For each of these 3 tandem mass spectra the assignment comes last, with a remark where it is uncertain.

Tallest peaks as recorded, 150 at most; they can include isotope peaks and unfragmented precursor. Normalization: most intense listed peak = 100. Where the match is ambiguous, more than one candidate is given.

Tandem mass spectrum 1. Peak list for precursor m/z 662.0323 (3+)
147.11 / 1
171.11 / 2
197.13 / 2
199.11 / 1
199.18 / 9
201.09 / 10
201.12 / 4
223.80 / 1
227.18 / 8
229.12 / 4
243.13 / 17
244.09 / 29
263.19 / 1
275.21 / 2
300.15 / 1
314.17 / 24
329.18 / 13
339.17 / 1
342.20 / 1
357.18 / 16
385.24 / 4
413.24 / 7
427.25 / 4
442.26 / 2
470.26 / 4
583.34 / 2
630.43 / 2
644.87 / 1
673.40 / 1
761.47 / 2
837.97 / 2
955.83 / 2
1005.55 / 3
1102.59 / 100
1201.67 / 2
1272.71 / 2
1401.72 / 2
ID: GADLLIEAVPEDMNLKKK (confidence 99%)
Theoretical neutral mass: 1983.0711 Da
Intensity explained: 95%
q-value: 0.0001
Annotated peaks:
147.11: y1
171.11: internal AV
197.13: internal VP
199.18: internal LL-CO
201.09: internal EA
201.12: internal DL-CO
227.18: internal LL
229.12: internal DL
243.13: internal IE
244.09: b3
275.21: y2
300.15: internal ADL
314.17: internal IEA
329.18: a4
339.17: b4-H2O
342.20: internal DLL
357.18: b4
413.24: internal ADLL
427.25: internal LIEA
442.26: a5
470.26: b5
583.34: b6
630.43: y5
761.47: y6
1005.55: y8
1102.59: y9
1201.67: y10
1272.71: y11
1401.72: y12

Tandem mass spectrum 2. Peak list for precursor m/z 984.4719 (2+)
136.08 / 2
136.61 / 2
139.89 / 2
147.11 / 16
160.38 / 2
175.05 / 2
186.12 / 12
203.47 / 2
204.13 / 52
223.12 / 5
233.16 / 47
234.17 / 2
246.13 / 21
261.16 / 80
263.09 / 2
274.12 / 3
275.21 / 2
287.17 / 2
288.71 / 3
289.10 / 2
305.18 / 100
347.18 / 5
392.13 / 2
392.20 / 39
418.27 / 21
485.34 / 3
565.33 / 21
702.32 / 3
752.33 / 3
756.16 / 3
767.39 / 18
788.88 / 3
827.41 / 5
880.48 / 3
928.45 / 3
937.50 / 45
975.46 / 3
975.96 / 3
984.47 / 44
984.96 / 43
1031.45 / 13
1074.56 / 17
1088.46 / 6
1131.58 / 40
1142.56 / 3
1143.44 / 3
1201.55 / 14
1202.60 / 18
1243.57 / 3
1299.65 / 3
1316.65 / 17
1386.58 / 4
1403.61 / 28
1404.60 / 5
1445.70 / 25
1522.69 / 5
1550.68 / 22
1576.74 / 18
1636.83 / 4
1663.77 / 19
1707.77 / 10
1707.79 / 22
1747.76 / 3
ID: FLMMENAGHGISDFITGK (confidence 99%)
Theoretical neutral mass: 1966.9281 Da
Intensity explained: 90%
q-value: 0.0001
Annotated peaks:
147.11: y1
186.12: y2-H2O
204.13: y2
233.16: a2
234.17: a2 M+1
261.16: b2
263.09: internal MM
287.17: y3-H2O
305.18: y3
392.13: internal MME
392.20: b3
418.27: y4
565.33: y5
702.32: b13(2+)
767.39: y7
788.88: y15(2+)
880.48: y8
937.50: y9
975.46: precursor-H2O(2+)
975.96: precursor-H2O(2+) M+1
984.47: precursor(2+)
984.96: precursor(2+) M+1
1031.45: b9
1074.56: y10
1088.46: b10
1131.58: y11
1201.55: b11
1202.60: y12
1299.65: y13-NH3
1316.65: y13
1386.58: b13-NH3
1403.61: b13
1445.70: y14
1522.69: a14
1550.68: b14
1576.74: y15
1663.77: b15
1707.79: y16
1747.76: b16-NH3

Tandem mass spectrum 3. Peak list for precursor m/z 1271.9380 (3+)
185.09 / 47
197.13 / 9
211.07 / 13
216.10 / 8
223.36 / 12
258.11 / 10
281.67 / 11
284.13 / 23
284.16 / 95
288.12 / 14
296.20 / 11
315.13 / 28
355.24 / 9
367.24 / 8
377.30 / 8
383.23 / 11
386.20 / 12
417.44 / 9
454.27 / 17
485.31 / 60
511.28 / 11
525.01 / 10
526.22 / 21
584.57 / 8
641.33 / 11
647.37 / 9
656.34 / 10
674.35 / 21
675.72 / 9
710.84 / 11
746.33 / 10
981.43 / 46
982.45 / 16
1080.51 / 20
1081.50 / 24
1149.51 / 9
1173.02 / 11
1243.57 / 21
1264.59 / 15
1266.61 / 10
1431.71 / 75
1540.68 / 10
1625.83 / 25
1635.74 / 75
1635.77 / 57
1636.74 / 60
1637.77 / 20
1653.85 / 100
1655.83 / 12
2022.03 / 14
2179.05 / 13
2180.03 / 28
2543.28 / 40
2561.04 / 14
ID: EANVQVVETLRDDALPGNAGEPGHTYVGMMLENMR (confidence 60%)
Annotated peaks:
258.11: internal AGE
284.13: internal GEP
315.13: b3
526.22: internal PGNAGE
641.33: b6
981.43: y8
1080.51: y9
1173.02: y22(2+)
1243.57: y10
1635.74: y14
1636.74: y14 M+1
1653.85: b15
2179.05: b21

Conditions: The sample originates from Nitrososphaera viennensis EN76. Enzyme used for proteolysis: trypsin. Instrument of acquisition: Q Exactive Plus. Fragment peaks have been charge-reduced to 1+ wherever their charge could be determined.